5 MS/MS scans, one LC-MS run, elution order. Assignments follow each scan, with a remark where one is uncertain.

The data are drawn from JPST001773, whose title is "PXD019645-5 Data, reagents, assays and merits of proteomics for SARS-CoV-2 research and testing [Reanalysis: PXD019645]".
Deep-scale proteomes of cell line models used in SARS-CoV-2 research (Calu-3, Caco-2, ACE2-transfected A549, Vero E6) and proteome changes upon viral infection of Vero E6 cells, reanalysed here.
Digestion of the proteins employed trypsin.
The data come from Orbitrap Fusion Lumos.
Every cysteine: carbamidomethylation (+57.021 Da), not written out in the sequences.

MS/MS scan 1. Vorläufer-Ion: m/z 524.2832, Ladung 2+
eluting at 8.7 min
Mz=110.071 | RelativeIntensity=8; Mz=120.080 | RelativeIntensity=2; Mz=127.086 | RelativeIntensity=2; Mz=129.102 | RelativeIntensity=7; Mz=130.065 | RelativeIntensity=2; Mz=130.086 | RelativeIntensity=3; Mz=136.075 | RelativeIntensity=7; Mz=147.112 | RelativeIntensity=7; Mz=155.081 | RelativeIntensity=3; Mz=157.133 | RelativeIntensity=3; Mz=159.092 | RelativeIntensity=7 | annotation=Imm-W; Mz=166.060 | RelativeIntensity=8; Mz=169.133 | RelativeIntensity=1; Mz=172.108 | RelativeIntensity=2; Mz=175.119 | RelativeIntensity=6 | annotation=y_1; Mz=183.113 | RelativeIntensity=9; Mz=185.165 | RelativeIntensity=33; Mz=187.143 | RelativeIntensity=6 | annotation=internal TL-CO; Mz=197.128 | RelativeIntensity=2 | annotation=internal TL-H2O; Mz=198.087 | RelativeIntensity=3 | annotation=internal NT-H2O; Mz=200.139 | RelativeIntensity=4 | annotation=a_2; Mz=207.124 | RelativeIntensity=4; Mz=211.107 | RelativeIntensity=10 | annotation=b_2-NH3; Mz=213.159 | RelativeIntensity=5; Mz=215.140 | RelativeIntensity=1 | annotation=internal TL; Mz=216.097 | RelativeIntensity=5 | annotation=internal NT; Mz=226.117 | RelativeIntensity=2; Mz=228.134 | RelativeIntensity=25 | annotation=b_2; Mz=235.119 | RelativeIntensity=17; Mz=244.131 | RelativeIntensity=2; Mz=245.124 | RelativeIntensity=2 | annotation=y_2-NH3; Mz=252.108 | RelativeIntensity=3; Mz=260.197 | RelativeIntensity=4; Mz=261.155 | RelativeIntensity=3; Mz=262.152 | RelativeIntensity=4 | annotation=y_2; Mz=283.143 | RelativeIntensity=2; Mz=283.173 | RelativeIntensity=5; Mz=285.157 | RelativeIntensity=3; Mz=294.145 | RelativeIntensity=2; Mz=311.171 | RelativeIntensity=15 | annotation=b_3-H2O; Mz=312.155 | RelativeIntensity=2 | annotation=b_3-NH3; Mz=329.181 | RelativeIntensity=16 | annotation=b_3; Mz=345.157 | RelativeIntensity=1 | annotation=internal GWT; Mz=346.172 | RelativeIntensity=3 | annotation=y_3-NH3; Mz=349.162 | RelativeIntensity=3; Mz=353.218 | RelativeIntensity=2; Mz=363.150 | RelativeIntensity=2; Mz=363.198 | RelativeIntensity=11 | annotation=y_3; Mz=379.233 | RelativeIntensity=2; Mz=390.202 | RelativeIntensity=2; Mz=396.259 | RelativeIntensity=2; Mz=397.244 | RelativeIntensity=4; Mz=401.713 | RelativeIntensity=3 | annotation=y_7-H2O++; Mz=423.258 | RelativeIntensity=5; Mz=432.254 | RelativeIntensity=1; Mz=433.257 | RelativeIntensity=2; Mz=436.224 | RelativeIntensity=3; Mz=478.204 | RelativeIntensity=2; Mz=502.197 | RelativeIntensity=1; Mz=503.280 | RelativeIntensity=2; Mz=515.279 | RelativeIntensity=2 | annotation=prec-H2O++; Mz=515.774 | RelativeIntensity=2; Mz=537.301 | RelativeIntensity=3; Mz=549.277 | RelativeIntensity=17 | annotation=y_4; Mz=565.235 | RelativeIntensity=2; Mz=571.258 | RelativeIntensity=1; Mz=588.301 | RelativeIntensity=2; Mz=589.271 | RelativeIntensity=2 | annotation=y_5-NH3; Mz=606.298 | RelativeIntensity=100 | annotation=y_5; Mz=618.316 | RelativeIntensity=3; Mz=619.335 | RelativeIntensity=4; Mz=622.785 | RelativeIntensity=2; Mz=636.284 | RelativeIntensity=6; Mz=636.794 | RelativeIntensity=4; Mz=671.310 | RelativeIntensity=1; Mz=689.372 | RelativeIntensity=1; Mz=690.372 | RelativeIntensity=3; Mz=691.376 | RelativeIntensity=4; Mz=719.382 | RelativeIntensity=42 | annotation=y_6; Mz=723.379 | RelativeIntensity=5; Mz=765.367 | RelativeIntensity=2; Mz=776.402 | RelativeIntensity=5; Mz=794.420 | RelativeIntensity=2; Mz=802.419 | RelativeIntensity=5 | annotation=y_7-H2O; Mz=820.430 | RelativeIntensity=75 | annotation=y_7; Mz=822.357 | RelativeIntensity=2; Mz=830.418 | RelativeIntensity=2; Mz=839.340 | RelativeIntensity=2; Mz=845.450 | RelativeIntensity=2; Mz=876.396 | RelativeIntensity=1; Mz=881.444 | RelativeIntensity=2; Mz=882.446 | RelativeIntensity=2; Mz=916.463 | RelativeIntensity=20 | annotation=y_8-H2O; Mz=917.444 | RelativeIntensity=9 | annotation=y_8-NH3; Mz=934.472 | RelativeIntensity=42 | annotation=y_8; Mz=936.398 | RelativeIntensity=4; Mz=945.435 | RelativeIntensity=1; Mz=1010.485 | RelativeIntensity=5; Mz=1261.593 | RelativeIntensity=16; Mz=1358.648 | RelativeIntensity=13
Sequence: INTLGWTSR
Certainty: confident
Calculated monoisotopic mass: 1046.5509 Da; Cleavages seen: 8 of 8

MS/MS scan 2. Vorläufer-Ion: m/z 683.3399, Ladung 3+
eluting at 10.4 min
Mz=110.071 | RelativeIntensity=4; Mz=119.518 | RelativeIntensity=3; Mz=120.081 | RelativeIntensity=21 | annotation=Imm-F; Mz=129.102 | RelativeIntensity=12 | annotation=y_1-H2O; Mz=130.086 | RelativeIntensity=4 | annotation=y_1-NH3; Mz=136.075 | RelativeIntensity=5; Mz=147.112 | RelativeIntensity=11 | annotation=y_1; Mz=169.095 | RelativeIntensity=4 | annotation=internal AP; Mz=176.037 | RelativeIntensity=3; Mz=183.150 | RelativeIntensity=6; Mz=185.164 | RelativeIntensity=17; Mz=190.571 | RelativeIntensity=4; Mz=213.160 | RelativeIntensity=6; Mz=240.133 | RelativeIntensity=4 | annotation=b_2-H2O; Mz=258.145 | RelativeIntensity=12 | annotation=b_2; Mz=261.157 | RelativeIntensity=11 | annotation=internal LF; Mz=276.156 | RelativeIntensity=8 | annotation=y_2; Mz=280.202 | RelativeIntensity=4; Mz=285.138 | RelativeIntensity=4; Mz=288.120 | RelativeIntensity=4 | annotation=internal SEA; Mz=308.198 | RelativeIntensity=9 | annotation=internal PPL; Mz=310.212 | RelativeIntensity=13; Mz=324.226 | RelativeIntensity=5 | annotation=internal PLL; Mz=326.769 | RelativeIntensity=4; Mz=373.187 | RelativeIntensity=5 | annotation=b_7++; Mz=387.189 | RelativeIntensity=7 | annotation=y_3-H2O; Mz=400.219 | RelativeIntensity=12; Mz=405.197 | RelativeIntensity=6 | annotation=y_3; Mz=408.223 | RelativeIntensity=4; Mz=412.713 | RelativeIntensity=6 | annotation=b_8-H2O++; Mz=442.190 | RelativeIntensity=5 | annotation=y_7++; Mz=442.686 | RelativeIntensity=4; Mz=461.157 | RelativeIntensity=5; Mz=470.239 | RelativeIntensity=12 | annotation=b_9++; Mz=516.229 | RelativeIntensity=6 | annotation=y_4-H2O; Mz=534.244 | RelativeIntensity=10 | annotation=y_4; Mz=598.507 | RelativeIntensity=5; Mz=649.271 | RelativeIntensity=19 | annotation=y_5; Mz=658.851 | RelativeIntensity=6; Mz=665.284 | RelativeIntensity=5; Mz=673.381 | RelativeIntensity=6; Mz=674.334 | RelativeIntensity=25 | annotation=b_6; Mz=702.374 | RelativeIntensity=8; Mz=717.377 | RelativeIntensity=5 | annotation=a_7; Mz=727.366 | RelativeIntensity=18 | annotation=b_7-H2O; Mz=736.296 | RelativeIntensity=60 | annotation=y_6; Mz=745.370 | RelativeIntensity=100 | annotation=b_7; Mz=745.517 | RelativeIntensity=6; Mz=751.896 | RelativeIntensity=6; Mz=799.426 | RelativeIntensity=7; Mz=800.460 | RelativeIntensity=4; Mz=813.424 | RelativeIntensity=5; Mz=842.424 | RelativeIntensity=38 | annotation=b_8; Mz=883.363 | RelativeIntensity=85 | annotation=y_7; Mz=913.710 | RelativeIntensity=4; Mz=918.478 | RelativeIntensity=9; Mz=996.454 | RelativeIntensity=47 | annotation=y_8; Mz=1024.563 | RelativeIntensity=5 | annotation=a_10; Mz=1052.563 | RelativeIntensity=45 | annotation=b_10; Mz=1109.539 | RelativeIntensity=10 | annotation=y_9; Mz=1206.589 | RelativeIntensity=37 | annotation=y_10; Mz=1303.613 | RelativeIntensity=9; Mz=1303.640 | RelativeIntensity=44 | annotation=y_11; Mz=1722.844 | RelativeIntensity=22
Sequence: KETVSEAPPLLFSDEEEK
Certainty: confident
Calculated monoisotopic mass: 2046.9997 Da; Cleavages seen: 13 of 17

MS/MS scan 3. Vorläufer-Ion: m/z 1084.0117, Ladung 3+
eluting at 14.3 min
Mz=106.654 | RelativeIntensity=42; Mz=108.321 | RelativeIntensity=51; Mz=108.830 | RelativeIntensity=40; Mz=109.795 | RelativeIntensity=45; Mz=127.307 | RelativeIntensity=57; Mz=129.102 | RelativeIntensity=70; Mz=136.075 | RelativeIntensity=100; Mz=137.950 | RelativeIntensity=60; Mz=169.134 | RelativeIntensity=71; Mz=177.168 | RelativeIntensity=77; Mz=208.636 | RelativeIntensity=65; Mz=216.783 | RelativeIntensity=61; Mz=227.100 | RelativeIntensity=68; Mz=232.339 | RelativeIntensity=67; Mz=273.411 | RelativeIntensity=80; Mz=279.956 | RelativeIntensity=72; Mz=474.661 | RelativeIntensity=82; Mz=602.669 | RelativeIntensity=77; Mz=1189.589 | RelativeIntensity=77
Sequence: unknown

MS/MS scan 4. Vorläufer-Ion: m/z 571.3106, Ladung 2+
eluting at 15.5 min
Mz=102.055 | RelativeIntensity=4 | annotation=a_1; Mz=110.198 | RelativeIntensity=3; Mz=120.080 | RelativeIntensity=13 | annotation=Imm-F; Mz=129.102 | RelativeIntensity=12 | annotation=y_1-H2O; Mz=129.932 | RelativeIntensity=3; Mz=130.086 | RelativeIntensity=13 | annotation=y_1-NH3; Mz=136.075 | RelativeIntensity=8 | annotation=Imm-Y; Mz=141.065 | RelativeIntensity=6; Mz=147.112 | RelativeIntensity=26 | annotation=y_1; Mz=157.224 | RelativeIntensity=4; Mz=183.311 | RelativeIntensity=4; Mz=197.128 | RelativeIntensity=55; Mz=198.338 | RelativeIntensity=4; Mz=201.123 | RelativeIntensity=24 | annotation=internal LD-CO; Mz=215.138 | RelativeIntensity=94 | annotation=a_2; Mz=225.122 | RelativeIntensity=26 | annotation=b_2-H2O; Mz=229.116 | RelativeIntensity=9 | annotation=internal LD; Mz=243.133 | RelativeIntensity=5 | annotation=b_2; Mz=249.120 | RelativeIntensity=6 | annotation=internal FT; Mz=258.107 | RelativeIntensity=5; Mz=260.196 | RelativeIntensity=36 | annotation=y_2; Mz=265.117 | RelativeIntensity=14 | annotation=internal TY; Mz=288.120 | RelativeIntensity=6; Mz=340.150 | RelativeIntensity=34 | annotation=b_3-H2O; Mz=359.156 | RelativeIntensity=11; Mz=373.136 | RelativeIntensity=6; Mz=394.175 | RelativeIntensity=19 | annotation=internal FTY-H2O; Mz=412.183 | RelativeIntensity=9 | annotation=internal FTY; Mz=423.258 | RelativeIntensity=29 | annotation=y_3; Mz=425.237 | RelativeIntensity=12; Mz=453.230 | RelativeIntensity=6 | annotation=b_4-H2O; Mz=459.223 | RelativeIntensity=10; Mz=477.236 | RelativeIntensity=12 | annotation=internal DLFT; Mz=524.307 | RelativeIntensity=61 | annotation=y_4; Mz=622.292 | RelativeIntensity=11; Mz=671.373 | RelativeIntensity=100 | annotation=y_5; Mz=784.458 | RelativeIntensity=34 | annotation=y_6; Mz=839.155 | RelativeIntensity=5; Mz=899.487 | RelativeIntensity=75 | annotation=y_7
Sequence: ELDLFTYLK
Certainty: confident
Calculated monoisotopic mass: 1140.6067 Da; Cleavages seen: 7 of 8

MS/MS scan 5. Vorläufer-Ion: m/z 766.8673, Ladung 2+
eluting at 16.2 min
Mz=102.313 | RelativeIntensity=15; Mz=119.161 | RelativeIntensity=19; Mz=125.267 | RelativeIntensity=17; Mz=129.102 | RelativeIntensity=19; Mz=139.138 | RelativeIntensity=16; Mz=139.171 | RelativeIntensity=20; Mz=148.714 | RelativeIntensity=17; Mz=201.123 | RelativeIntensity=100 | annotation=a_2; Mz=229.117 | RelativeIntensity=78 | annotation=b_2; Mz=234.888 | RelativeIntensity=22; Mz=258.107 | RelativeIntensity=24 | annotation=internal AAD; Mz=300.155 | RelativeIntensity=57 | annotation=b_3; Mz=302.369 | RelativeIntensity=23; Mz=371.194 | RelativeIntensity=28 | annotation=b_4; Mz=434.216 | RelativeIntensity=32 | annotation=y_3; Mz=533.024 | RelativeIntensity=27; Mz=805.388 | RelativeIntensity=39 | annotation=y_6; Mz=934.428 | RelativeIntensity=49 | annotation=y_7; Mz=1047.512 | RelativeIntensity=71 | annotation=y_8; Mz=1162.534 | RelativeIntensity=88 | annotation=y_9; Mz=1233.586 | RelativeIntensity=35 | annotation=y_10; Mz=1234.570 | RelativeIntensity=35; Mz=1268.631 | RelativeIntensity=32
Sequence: DLAADIEEELVCR
Certainty: confident
Calculated monoisotopic mass: 1531.7188 Da; Cleavages seen: 7 of 12